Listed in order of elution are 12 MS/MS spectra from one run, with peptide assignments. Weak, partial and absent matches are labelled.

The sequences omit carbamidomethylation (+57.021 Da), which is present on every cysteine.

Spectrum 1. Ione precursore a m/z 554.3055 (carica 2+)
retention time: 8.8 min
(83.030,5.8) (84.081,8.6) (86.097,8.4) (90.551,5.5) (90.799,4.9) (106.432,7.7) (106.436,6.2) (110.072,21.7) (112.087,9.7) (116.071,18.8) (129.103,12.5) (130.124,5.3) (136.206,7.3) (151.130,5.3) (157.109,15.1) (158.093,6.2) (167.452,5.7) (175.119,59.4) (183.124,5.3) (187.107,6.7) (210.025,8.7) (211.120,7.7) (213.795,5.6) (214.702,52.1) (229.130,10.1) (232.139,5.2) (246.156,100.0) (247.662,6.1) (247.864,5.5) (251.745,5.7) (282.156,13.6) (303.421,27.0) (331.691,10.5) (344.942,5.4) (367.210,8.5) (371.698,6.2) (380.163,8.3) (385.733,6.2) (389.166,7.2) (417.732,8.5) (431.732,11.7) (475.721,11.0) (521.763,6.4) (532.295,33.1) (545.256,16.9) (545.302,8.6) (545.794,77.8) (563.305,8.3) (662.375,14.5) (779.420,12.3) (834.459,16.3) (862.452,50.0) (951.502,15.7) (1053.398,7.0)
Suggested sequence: RATPHVAEAR
Est. probability: 0.99
PTMs: none
Precursor error: +1.8 ppm
Share of listed intensity explained: 58%
Labelled peaks: immonium H 110.072 | immonium R-NH3 112.087 | y1-H2O 157.109 | y1-NH3 158.093 | y1 175.119 | b2-NH3 211.120 | y2-NH3 229.130 | y2 246.156 | b5++ 282.156 | b6++ 331.691 | b7++ 367.210 | b8++ 431.732 | y5 545.302 | parent-NH3++ 545.794 | b5 563.305 | b6 662.375 | y7 779.420 | a8 834.459 | b8 862.452 | y9 951.502

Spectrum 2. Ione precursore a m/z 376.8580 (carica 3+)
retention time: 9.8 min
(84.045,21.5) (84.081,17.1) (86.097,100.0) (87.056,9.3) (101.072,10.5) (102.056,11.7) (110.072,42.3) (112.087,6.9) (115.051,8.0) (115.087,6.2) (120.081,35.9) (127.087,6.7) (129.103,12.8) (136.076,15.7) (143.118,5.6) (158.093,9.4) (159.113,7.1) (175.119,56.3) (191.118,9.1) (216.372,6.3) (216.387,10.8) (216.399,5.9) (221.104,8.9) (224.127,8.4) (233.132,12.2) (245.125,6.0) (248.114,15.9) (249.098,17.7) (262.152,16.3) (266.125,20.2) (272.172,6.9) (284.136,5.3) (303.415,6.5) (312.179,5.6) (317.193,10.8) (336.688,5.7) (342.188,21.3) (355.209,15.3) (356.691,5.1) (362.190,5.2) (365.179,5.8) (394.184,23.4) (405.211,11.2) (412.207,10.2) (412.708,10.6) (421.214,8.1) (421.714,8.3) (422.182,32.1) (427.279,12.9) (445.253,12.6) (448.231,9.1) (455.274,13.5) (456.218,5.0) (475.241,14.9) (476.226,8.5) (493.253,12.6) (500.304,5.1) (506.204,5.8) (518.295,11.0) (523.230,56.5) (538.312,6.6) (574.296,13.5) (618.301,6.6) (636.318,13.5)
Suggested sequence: QHQVLTCSR
Est. probability: 0.99
PTMs: only the fixed ones
Precursor error: +1.4 ppm
Share of listed intensity explained: 54%
Labelled peaks: immonium Q-NH3 84.045 | immonium L/I 86.097 | a1 101.072 | immonium H 110.072 | immonium R-NH3 112.087 | y1-NH3 158.093 | y1 175.119 | y2-NH3 245.125 | b2-H2O 248.114 | b2-NH3 249.098 | y2 262.152 | b2 266.125 | b3 394.184 | y3 422.182 | b4-H2O 475.241 | b4-NH3 476.226 | b4 493.253 | y4-NH3 506.204 | y4 523.230 | y5-H2O 618.301 | y5 636.318

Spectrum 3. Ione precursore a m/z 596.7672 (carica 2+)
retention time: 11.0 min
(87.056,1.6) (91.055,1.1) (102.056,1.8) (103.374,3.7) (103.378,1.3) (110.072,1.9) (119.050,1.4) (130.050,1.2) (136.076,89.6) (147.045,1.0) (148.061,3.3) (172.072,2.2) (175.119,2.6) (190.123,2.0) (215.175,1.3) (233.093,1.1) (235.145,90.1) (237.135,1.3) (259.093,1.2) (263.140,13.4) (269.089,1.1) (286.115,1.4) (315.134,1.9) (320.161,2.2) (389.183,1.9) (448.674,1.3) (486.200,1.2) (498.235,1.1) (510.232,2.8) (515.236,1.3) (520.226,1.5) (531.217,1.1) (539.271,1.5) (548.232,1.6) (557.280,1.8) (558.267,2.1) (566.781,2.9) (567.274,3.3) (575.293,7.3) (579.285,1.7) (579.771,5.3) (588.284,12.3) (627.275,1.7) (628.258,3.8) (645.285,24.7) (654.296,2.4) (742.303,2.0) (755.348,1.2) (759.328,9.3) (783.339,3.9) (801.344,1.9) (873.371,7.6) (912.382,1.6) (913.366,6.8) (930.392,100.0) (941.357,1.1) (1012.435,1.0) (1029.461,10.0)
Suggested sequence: YVGNNPRDEE
Est. probability: 0.99
PTMs: none
Precursor error: +3.5 ppm
Share of listed intensity explained: 83%
Labelled peaks: immonium N 87.056 | immonium E 102.056 | y1-H2O 130.050 | immonium Y 136.076 | y1 148.061 | internal GN 172.072 | a2 235.145 | y2-H2O 259.093 | b2 263.140 | internal GNN 286.115 | b3 320.161 | internal PRDE 498.235 | y9++ 515.236 | b5-NH3 531.217 | y4 548.232 | y5-H2O 627.275 | y5-NH3 628.258 | y5 645.285 | y6-NH3 742.303 | y6 759.328 | y7 873.371 | y8-H2O 912.382 | y8-NH3 913.366 | y8 930.392 | y9-NH3 1012.435 | y9 1029.461

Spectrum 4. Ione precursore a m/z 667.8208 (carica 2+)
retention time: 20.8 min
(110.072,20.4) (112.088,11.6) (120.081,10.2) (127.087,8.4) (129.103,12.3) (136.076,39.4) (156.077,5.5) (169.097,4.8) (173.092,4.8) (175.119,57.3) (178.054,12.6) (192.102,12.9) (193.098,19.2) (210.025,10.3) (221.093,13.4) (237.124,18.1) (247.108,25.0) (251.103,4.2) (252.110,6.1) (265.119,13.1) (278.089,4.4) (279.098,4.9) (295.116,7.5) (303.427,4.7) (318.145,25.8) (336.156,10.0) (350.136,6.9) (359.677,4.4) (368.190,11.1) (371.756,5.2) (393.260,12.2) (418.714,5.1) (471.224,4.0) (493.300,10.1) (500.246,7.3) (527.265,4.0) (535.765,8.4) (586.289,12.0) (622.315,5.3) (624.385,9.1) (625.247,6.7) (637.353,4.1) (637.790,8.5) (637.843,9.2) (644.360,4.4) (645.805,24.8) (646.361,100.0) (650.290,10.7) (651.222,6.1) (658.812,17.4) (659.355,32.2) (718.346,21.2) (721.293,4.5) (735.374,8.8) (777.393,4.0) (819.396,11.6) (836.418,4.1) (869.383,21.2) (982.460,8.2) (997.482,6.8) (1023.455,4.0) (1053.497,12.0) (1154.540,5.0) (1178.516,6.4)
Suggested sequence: YTAYTPCFRR
Est. probability: 0.95
PTMs: only the fixed ones
Precursor error: +2.5 ppm
Share of listed intensity explained: 43%
Labelled peaks: immonium R-NH3 112.088 | immonium F 120.081 | immonium Y 136.076 | internal TA 173.092 | y1 175.119 | a2 237.124 | b2-H2O 247.108 | b2 265.119 | b3-H2O 318.145 | b3 336.156 | y5-NH3++ 359.677 | y5++ 368.190 | y6++ 418.714 | y7++ 500.246 | y8++ 535.765 | y9++ 586.289 | parent-H2O++ 658.812 | y5-NH3 718.346 | y5 735.374 | y6-NH3 819.396 | y6 836.418 | y7-NH3 982.460 | y8-NH3 1053.497 | y9-NH3 1154.540

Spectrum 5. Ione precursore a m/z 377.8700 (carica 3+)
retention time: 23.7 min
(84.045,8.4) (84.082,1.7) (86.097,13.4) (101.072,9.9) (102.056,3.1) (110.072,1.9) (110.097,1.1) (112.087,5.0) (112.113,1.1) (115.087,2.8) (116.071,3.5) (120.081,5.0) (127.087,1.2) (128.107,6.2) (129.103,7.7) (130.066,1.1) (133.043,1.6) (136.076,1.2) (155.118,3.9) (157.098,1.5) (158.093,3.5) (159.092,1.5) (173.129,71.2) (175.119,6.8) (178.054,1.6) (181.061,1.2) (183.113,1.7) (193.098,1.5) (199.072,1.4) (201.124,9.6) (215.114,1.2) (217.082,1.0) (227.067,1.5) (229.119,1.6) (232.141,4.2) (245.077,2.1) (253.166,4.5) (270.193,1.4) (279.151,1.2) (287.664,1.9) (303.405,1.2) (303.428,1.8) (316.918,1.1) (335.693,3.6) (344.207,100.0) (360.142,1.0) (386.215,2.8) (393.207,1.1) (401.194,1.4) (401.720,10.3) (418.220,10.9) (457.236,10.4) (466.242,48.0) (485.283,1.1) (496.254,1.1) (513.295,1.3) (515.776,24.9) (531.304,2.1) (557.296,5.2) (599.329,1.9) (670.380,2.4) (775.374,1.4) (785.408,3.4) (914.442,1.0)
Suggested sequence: TVEDLRWGR
Est. probability: 0.99
PTMs: none
Precursor error: +4.3 ppm
Share of listed intensity explained: 83%
Labelled peaks: immonium E-H2O 84.045 | immonium L/I 86.097 | immonium E 102.056 | immonium R-NH3 112.087 | y1-NH3 158.093 | immonium W 159.092 | a2 173.129 | y1 175.119 | b2-H2O 183.113 | b2 201.124 | y2-NH3 215.114 | internal ED-CO 217.082 | internal ED-H2O 227.067 | internal VE 229.119 | y2 232.141 | internal ED 245.077 | internal LR 270.193 | y4-NH3++ 279.151 | y4++ 287.664 | y5-NH3++ 335.693 | y5++ 344.207 | y6-NH3++ 393.207 | y3-NH3 401.194 | y6++ 401.720 | y3 418.220 | y7-H2O++ 457.236 | y7++ 466.242 | internal LRWG 513.295 | y8++ 515.776 | y4-NH3 557.296 | y5-NH3 670.380 | y6-NH3 785.408 | y7-NH3 914.442

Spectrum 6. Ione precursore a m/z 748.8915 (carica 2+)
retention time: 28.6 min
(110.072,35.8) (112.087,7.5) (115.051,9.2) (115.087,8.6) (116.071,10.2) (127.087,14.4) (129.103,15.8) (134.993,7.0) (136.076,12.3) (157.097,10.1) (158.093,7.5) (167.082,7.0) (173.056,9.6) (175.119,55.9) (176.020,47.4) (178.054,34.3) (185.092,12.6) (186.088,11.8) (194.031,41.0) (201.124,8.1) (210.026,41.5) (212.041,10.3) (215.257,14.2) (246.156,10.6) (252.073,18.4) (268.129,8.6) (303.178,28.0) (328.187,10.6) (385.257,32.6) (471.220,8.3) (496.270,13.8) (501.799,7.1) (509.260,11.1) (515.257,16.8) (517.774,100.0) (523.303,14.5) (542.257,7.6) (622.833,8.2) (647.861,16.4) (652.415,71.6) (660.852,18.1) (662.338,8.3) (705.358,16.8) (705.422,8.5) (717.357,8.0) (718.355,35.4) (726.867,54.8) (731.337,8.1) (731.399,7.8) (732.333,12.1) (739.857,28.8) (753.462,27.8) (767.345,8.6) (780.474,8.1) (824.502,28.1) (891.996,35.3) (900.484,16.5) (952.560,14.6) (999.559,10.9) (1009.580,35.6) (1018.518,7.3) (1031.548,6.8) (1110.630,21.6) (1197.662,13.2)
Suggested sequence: SDPSTGQATPGIPLR
Est. probability: 0.99
PTMs: none
Precursor error: +3.6 ppm
Share of listed intensity explained: 28%
Labelled peaks: immonium R-NH3 112.087 | y1-NH3 158.093 | y1 175.119 | y3 385.257 | internal PSTGQ 471.220 | internal PSTGQA 542.257 | y13++ 647.861 | y6 652.415 | y7 753.462 | y8 824.502 | y9 952.560 | y10 1009.580 | y11 1110.630 | y12 1197.662

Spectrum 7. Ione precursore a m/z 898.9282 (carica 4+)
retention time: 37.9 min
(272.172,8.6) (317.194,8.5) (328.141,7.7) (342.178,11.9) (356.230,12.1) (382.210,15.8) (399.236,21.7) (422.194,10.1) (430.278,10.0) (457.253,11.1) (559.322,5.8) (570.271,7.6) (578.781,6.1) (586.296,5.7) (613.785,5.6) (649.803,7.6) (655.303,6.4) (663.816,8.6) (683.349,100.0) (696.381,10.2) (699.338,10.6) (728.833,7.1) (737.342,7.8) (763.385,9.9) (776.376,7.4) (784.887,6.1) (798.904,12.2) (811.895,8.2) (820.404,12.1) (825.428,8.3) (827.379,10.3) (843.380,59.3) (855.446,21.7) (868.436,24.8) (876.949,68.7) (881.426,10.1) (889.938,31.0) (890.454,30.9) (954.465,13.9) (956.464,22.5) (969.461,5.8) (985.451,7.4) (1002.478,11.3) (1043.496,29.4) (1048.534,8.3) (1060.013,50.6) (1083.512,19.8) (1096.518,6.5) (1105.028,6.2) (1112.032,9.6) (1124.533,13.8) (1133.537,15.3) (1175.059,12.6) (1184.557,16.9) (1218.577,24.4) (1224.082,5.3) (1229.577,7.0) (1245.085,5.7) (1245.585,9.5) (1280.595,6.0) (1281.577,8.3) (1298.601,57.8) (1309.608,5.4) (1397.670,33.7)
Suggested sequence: unknown

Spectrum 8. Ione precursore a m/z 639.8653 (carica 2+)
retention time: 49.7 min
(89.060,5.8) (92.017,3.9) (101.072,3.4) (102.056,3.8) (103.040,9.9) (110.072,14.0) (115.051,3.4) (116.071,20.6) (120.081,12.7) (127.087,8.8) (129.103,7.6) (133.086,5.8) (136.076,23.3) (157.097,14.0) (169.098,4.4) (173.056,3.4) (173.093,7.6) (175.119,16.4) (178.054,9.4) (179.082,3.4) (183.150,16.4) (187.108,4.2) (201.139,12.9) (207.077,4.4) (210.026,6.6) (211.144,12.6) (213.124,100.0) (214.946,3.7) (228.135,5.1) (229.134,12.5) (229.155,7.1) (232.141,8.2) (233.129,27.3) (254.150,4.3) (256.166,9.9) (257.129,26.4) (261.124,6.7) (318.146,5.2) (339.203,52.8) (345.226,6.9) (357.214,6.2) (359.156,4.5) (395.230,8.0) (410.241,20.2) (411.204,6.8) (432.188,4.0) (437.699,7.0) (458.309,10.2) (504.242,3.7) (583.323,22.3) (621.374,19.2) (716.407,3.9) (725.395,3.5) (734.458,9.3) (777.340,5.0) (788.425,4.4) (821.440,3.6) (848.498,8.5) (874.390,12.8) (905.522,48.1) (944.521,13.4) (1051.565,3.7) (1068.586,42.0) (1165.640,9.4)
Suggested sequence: LPYGNLYLLGR
Est. probability: 0.99
PTMs: none
Precursor error: +2.2 ppm
Share of listed intensity explained: 33%
Labelled peaks: immonium Y 136.076 | y1 175.119 | a2 183.150 | b2 211.144 | y2 232.141 | internal PYG 318.146 | y3 345.226 | internal PYGN 432.188 | y4 458.309 | y10++ 583.323 | y5 621.374 | y6 734.458 | y7 848.498 | y8 905.522 | y9-NH3 1051.565 | y9 1068.586 | y10 1165.640

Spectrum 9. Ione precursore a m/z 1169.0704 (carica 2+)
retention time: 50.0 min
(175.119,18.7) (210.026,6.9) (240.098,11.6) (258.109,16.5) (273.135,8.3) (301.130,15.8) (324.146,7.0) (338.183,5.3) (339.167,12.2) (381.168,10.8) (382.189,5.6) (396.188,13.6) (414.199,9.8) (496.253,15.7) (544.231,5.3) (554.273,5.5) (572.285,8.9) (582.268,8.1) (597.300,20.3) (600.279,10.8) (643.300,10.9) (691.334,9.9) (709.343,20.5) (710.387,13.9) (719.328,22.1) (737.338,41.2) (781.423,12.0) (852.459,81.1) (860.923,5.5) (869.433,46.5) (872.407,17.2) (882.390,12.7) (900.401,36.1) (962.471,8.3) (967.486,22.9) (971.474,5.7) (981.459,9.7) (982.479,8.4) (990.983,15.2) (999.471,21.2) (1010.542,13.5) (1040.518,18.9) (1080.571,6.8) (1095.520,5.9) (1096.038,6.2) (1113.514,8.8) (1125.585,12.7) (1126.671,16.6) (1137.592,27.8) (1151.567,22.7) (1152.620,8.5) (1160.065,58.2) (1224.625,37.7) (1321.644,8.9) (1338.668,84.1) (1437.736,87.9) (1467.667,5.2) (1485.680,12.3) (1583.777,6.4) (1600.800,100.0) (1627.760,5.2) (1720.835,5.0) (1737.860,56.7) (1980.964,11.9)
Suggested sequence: EQVGWHYVNSGIDAALTGTYR
Est. probability: 0.99
PTMs: none
Precursor error: +3.3 ppm
Share of listed intensity explained: 91%
Labelled peaks: y1 175.119 | b2-H2O 240.098 | b2 258.109 | internal HY-CO 273.135 | internal HY 301.130 | internal WH 324.146 | y2 338.183 | b3-H2O 339.167 | internal GWH 381.168 | b4-H2O 396.188 | b4 414.199 | y4 496.253 | internal GWHY 544.231 | a5 572.285 | b5-H2O 582.268 | y5 597.300 | b5 600.279 | a6 709.343 | y6 710.387 | b6-H2O 719.328 | b6 737.338 | y7 781.423 | y8 852.459 | y16-NH3++ 860.923 | y16++ 869.433 | a7 872.407 | b7-H2O 882.390 | b7 900.401 | y17++ 962.471 | y9 967.486 | a8 971.474 | b8-H2O 981.459 | y18-NH3++ 982.479 | y18++ 990.983 | b8 999.471 | y19++ 1040.518 | y10 1080.571 | y20-NH3++ 1096.038 | b9 1113.514 | y11 1137.592 | parent-H2O++ 1160.065 | y12 1224.625 | y13-NH3 1321.644 | y13 1338.668 | y14 1437.736 | b13-H2O 1467.667 | b13 1485.680 | y15-NH3 1583.777 | y15 1600.800 | b15 1627.760 | y16-NH3 1720.835 | y16 1737.860 | y18 1980.964

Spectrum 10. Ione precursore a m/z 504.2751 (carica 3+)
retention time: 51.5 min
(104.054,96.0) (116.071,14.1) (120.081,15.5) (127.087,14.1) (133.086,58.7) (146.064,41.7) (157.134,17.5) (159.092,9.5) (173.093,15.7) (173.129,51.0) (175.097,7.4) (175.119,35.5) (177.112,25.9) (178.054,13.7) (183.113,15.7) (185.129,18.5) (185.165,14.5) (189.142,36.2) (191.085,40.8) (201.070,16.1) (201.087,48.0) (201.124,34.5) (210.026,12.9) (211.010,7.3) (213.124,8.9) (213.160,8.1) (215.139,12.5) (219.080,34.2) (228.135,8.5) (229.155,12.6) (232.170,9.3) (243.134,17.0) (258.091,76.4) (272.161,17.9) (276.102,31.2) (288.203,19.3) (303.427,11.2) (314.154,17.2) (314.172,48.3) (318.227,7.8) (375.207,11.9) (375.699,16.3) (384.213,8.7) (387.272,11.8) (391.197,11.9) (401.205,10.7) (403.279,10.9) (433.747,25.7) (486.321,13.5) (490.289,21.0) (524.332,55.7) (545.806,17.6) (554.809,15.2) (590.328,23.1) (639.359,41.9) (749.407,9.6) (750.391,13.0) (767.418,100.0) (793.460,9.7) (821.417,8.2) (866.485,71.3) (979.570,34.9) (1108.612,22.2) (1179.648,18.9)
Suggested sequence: MSLAELVQDHVLR
Est. probability: 0.99
PTMs: none
Precursor error: +4.0 ppm
Share of listed intensity explained: 70%
Labelled peaks: immonium M 104.054 | internal LA-CO 157.134 | internal AE-CO 173.093 | internal SL-CO 173.129 | y1 175.119 | internal SL-H2O 183.113 | internal LA 185.129 | internal LV-CO 185.165 | a2 191.085 | b2-H2O 201.070 | internal AE 201.087 | internal SL 201.124 | internal LV 213.160 | internal EL-CO 215.139 | b2 219.080 | internal VQ 228.135 | internal EL 243.134 | internal SLA 272.161 | y2 288.203 | b3-H2O 314.154 | internal LAE 314.172 | y6-H2O++ 375.207 | y6-NH3++ 375.699 | y6++ 384.213 | y3 387.272 | internal SLAE 401.205 | y7++ 433.747 | y8++ 490.289 | y4 524.332 | y9-H2O++ 545.806 | y9++ 554.809 | y10++ 590.328 | y5 639.359 | y6-H2O 749.407 | y6-NH3 750.391 | y6 767.418 | y7 866.485 | y8 979.570 | y9 1108.612 | y10 1179.648

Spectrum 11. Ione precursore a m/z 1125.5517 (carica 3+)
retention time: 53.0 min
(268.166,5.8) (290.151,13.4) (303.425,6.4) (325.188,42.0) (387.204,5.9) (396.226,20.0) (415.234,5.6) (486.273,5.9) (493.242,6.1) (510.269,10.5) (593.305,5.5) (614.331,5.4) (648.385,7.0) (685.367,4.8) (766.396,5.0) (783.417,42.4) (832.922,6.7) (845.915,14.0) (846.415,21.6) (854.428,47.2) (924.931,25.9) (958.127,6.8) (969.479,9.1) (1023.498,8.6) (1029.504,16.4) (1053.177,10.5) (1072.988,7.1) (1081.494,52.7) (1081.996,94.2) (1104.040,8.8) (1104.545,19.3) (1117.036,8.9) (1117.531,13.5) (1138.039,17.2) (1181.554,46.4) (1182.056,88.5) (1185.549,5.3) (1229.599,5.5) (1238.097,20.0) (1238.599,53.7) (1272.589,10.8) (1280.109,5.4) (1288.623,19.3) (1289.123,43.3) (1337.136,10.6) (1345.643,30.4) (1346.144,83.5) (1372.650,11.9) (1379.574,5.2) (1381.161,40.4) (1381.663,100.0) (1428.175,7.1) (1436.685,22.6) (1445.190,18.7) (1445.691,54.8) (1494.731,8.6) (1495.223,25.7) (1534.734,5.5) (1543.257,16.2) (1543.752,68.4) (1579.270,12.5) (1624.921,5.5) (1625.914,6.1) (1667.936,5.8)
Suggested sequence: FAAPVQANTLSLPTDRYQESSEADQFLYGR
Est. probability: 0.99
PTMs: none
Precursor error: +3.5 ppm
Share of listed intensity explained: 77%
Labelled peaks: internal APV 268.166 | b3 290.151 | internal PVQ 325.188 | b4 387.204 | internal APVQ 396.226 | b5 486.273 | internal PVQAN 510.269 | b6 614.331 | b7 685.367 | y6-NH3 766.396 | y6 783.417 | y15++ 924.931 | y8 969.479 | y18-NH3++ 1072.988 | y18++ 1081.494 | y18++ 13C 1081.996 | y19++ 1138.039 | y20++ 1181.554 | y20++ 13C 1182.056 | y10 1185.549 | y21++ 1238.097 | y21++ 13C 1238.599 | y11 1272.589 | y22-NH3++ 1280.109 | y22++ 1288.623 | y22++ 13C 1289.123 | y23-NH3++ 1337.136 | y23++ 1345.643 | y23++ 13C 1346.144 | y24-NH3++ 1372.650 | y24++ 1381.161 | y24++ 13C 1381.663 | y25-NH3++ 1436.685 | y25++ 1445.190 | y25++ 13C 1445.691 | y26++ 1494.731 | y26++ 13C 1495.223 | y27-NH3++ 1534.734 | y27++ 1543.257

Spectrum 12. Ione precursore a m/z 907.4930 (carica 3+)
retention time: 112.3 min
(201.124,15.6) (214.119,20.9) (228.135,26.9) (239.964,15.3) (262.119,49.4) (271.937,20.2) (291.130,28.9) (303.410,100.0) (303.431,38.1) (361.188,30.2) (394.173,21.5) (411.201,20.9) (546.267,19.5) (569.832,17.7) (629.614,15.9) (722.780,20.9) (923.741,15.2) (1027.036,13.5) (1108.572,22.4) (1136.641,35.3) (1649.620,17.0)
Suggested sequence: no confident match

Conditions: The specimen is from Candidatus Nitrospira inopinata. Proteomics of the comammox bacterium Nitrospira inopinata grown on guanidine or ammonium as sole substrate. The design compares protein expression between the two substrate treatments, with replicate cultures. The digestion used trypsin. Fragment spectra were generated by HCD and measured on Q Exactive HF.